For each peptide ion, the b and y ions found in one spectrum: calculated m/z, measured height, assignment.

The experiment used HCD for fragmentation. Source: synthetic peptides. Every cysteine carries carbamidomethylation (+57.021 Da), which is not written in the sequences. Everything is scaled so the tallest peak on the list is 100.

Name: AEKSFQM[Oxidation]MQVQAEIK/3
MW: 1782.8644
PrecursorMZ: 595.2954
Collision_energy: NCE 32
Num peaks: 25
147.113 53 y1+
201.087 40 b2+
260.197 45 y2+
329.182 11 b3+
344.205 3 y6++
346.174 22 b6++
389.239 12 y3+
416.214 9 b4+
419.692 32 b7++
460.277 39 y4+
485.212 4 b8++
549.241 6 b9++
563.282 11 b5+
588.335 55 y5+
598.776 5 b10++
687.404 100 y6+
691.341 33 b6+
792.400 18 y13++
815.462 51 y7+
838.376 29 b7+
856.921 3 y14++
946.503 33 y8+
969.417 9 b8+
1093.538 12 y9+
1097.475 7 b9+

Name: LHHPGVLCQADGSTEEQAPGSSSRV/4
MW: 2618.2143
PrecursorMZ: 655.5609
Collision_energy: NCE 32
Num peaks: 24
251.150 7 b2+
345.182 63 y7++
388.209 11 b3+
429.208 10 b12+++
457.737 2 b8++
521.766 3 b9++
535.283 9 y5+
542.283 7 b5+
557.285 3 b10++
592.305 29 y6+
614.798 6 b11++
624.297 9 y12++
641.352 2 b6+
643.309 8 b12++
686.825 7 b13++
689.358 100 y7+
737.349 8 b14++
754.436 3 b7+
760.395 11 y8+
801.870 24 b15++
866.391 17 b16++
888.453 4 y9+
930.421 11 b17++
965.939 3 b18++

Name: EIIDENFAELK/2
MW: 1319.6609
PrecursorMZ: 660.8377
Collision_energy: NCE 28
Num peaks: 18
147.113 12 y1+
243.134 58 b2+
260.197 17 y2+
356.218 3 b3+
389.239 10 y3+
460.277 14 y4+
471.245 2 b4+
483.232 1 y8++
539.774 11 y9++
600.288 1 b5+
607.345 14 y5+
721.388 26 y6+
850.430 34 y7+
861.399 1 b7+
932.436 3 b8+
965.457 100 y8+
1078.542 88 y9+
1191.626 1 y10+

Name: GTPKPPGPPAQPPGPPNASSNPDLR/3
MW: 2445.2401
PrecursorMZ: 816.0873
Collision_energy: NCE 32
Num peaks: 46
159.076 3 b2+
175.119 2 y1+
256.129 1 b3+
288.203 28 y2+
366.706 1 b8++
384.224 1 b4+
415.232 1 b9++
450.751 1 b10++
481.277 1 b5+
500.283 3 y4+
514.780 1 b11++
535.765 2 y10++
563.306 1 b12++
578.330 1 b6+
584.291 17 y11++
611.833 1 b13++
612.802 2 y12++
614.326 1 y5+
635.351 4 b7+
640.343 1 b14++
661.328 9 y13++
688.870 1 b15++
701.358 4 y6+
709.855 100 y14++
732.404 1 b8+
737.396 1 b16++
788.390 5 y7+
794.418 1 b17++
857.929 1 y17++
859.427 3 y8+
900.494 3 b10+
906.455 1 y18++
934.966 1 y19++
973.470 2 y9+
973.990 1 b21++
983.492 1 y20++
1028.552 25 b11+
1032.019 6 y21++
1070.522 11 y10+
1096.066 1 y22++
1144.593 1 y23++
1167.575 7 y11+
1224.597 6 y12+
1279.679 2 b14+
1321.650 14 y13+
1418.702 10 y14+

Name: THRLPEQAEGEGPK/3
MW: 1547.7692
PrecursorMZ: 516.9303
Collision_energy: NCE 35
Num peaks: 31
147.113 11 y1+
198.111 5 b3++
239.114 33 b2+
244.166 20 y2+
254.653 13 b4++
301.187 53 y3+
303.180 16 b5++
367.701 46 b6++
395.215 27 b3+
408.198 3 y8++
430.230 5 y4+
431.730 58 b7++
467.249 25 b8++
487.251 45 y5+
508.299 32 b4+
521.246 18 y10++
531.770 9 b9++
560.281 8 b10++
577.788 4 y11++
616.294 52 y6+
624.802 6 b11++
653.313 9 b12++
655.839 100 y12++
687.331 76 y7+
724.368 27 y13++
734.394 34 b6+
815.389 27 y8+
862.453 10 b7+
933.490 4 b8+
944.432 10 y9+
1041.485 4 y10+

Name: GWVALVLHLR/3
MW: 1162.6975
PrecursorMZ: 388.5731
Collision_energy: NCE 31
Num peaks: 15
175.119 21 y1+
213.135 11 y3++
244.108 68 b2+
269.677 16 y4++
288.203 13 y2+
319.211 16 y5++
343.176 2 b3+
375.753 16 y6++
411.271 13 y7++
425.262 52 y3+
460.806 3 y8++
538.346 100 y4+
637.414 76 y5+
750.498 43 y6+
821.536 21 y7+

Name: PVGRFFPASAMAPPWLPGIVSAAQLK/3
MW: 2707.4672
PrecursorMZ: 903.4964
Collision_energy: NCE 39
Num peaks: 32
147.113 25 y1+
197.128 14 b2+
254.150 8 b3+
260.197 19 y2+
352.698 8 b6++
388.255 12 y3+
401.224 13 b7++
410.251 13 b4+
436.742 19 b8++
459.293 22 y4+
480.259 23 b9++
492.298 11 y10++
515.777 15 b10++
530.330 16 y5+
557.319 10 b5+
581.297 8 b11++
616.816 4 b12++
617.362 35 y6+
704.388 27 b6+
716.430 24 y7+
738.932 23 y14++
829.514 6 y8+
872.478 10 b8+
886.536 11 y9+
959.510 12 b9+
983.588 100 y10+
1030.547 43 b10+
1096.672 10 y11+
1161.587 31 b11+
1232.625 51 b12+
1379.805 9 y13+
1476.857 8 y14+

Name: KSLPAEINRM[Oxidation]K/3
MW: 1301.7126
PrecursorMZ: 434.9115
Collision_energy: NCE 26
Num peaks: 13
147.113 14 y1+
282.650 4 y4++
329.218 7 b3+
339.192 12 y5++
487.758 100 y8++
497.308 8 b5+
544.300 15 y9++
564.292 9 y4+
578.811 10 b10++
587.816 71 y10++
626.351 11 b6+
806.419 9 y6+
974.509 11 y8+

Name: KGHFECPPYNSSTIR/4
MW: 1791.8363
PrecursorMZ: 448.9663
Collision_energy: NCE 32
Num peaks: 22
175.119 24 y1+
186.124 3 b2+
195.129 3 y3++
288.203 21 y2+
300.150 4 b5++
323.183 6 b3+
380.166 59 b6++
389.251 53 y3+
428.692 100 b7++
439.861 1 b11+++
470.251 4 b4+
476.283 49 y4+
477.219 40 b8++
558.750 7 b9++
563.315 51 y5+
599.294 6 b5+
615.772 2 b10++
677.358 34 y6+
759.324 24 b6+
840.421 3 y7+
856.377 7 b7+
1116.493 1 b9+